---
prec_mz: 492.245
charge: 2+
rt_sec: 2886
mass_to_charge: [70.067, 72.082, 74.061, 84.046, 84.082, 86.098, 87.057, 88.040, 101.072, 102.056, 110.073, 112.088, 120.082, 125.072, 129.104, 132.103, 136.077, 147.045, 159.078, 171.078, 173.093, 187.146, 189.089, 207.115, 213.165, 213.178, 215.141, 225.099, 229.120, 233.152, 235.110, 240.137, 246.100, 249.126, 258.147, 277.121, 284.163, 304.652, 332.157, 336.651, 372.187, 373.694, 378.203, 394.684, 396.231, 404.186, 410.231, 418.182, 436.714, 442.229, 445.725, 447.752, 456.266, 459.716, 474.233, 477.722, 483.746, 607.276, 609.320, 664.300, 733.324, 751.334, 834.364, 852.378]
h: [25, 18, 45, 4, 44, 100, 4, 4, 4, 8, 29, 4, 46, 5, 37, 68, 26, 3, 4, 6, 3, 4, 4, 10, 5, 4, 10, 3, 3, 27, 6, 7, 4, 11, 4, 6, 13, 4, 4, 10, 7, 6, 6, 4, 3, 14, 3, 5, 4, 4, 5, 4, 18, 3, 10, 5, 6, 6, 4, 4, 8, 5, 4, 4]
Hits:
1. TLNYDGSTI: low, 60%
2. YEISNGSTI: very low, 35%
The evidence is split between these peptides.
Interpreted peaks (top candidate):
mz,ion
74.061,a1+
86.098,immonium L/I
87.057,immonium N
88.040,immonium D
132.103,y1+
136.077,immonium Y
171.078,ST-H2O internal
187.146,a2+
189.089,ST internal
215.141,b2+
233.152,y2+
607.276,b5+
664.300,b6+
733.324,b7-H2O+
751.334,b7+
834.364,b8-H2O+
852.378,b8+

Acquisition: The analysed material came from Homo sapiens. Sample conditions: strain: HAP1; material: cultured cells; extract: HLA class I immunopeptides (W6/32 immunoprecipitation). No protease step here; the peptides were measured undigested. Setup: Q Exactive HF, HCD.